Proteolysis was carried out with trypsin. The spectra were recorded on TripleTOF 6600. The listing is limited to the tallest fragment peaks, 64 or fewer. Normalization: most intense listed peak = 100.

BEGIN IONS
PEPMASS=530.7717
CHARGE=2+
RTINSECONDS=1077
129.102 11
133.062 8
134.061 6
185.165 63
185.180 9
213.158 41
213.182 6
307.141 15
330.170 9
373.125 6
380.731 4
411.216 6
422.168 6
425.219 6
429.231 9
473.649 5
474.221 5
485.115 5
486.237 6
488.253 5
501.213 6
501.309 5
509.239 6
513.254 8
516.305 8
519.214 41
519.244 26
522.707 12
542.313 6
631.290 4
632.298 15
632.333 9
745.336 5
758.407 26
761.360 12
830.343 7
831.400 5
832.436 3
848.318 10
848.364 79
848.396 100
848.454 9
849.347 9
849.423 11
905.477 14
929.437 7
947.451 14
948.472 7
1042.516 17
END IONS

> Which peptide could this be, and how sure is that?
IVSELPDC[+57.0215]K
Match probability: 99%

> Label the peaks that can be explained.
- y7, 848.396
- a2, 185.165
- y4, 519.214
- b2, 213.158
- y2, 307.141
- y5, 632.298
- y8, 947.451
- y6, 761.360
- y1-H2O, 129.102
- b4, 429.231
- y8-H2O, 929.437
- b4-H2O, 411.216
- y3, 422.168
- y4-H2O, 501.213
- b5, 542.313
- y8++, 474.221

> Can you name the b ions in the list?
b2, b4 and b5.

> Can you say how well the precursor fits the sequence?
Compared with the calculated m/z (530.7708), the error amounts to +1.7 ppm.